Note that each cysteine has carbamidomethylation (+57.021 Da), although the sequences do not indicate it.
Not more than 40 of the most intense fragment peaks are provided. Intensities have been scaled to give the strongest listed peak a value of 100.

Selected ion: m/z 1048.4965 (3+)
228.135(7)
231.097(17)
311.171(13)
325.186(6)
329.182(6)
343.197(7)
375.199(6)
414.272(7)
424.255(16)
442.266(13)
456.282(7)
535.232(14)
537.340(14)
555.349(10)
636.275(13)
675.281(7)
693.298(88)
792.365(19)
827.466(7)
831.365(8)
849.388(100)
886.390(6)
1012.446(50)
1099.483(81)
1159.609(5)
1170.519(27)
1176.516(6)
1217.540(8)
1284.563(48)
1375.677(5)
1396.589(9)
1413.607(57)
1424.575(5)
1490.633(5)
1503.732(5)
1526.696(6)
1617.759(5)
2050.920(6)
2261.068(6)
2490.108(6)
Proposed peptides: {"VGATILSNAGQFTDGANIENASYGVGTCAER": 0.99}
Modifications: only the fixed ones; Monoisotopic mass: 3142.4626 Da; Error: +1.6 ppm; Intensity explained: 88%; Bonds covered: 20 of 30; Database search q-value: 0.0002; Protein: Cytidine deaminase (BJF96_g2162, A0A2J8FT67); Taxon: Verticillium dahliae; Precursor neutral mass: 3142.468 Da; Stretches of unproven order: V1-A3, S7-A9, G10-F12, T13-D14, G15-A16, A29-R31
Peak labels: b3+ (228.135), b4-H2O+ (311.171), b4+ (329.182), int GATI (343.197), y3+ (375.199), a5+ (414.272), b5-H2O+ (424.255), b5+ (442.266), y4+ (535.232), b6-H2O+ (537.340), b6+ (555.349), y5+ (636.275), y6-H2O+ (675.281), y6+ (693.298), y7+ (792.365), b9+ (827.466), y8+ (849.388), y9+ (1012.446), y10+ (1099.483), b12+ (1159.609), y11+ (1170.519), y12+ (1284.563), b14+ (1375.677), y13-NH3+ (1396.589), y13+ (1413.607), b16+ (1503.732), y14+ (1526.696)

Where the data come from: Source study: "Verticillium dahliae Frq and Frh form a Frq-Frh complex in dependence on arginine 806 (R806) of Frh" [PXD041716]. Species of origin: Verticillium dahliae JR2. Recorded for this sample: strain: JR2; material: mycelium; medium: simulated xylem medium; time: 2 days; extract: GFP pull-down eluate. The enzyme used for digestion was trypsin. Tandem mass spectra were obtained on Q Exactive HF. The peak lists were processed by MaxQuant, which moves fragments of known charge to their 1+ m/z.